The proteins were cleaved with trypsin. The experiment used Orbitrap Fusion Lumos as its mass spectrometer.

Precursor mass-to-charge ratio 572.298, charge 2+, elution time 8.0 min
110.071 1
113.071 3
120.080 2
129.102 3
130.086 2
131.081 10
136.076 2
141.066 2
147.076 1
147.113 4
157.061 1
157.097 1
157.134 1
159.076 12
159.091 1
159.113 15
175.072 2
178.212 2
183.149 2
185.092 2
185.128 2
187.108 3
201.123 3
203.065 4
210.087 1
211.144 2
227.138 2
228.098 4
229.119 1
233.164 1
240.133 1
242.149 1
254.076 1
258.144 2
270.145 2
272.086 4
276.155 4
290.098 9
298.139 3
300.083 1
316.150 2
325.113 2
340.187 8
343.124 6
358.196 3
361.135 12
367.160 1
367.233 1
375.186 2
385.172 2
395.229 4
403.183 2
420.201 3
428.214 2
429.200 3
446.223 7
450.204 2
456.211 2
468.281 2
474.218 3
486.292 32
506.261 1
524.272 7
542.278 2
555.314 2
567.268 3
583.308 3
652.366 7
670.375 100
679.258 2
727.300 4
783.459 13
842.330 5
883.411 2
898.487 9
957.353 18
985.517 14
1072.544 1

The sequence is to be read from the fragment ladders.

Precursor m/z 572.298, charge 2+, neutral mass 1142.581 Da.

y ions read from the C-terminal end; the starting point is water plus a proton (19.018):
y1 147.113: +128.095 = K
y2 276.155: +129.042 = E
y4 486.292: +210.137 = perhaps L/I + P (order unknown)
y6 670.375: +184.083 = perhaps P + S (order unknown)
y7 783.459: +113.084 = L/I
y8 898.487: +115.028 = D
y9 985.517: +87.030 = S
y10 1072.544: +87.027 = S
Last y ion to whole peptide (MH+): 71.04 = A

b series, N-terminal residue first, counted from a proton (1.007):
b2 159.076: +158.069 = perhaps A + S, or G + T (order unknown)
b4 361.135: +202.059 = perhaps A + M, or D + S (order unknown)
b5 474.218: +113.083 = L/I

These steps get as far as ASSDL<184.083><210.137>EK, leaving the gaps open. L = Leu or Ile.

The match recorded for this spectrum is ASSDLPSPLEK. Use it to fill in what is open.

PS weighs 184.085, for the gap of 184.083.
PL weighs 210.137, for the gap of 210.137.
The whole peptide comes to 1142.582 Da, against 1142.581 measured.

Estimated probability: 99%
Peak annotations: 147.113 y1+; 276.155 y2+; 486.292 y4+; 670.375 y6+; 783.459 y7+; 898.487 y8+; 985.517 y9+; 1072.544 y10+; 159.076 b2+; 361.135 b4+; 474.218 b5+; 129.102 y1-H2O+; 130.086 y1-NH3+; 258.144 y2-H2O+; 468.281 y4-H2O+; 555.314 y5-H2O+; 652.366 y6-H2O+; 141.066 b2-H2O+; 228.098 b3-H2O+; 343.124 b4-H2O+; 456.211 b5-H2O+; 131.081 a2+; 446.223 a5+; 147.076 SS-CO internal; 157.061 SS-H2O internal; 157.097 PS-CO internal; 175.072 SS internal; 183.149 LP-CO internal; 185.092 PS internal; 201.123 DL-CO internal; 203.065 SD internal; 211.144 LP internal; 229.119 DL internal; 272.086 SSD-H2O internal; 290.098 SSD internal; 298.139 SDL-H2O internal; 316.150 SDL internal; 340.187 PLE internal; 395.229 LPSP internal; 403.183 SSDL internal; 524.272 PSPLE internal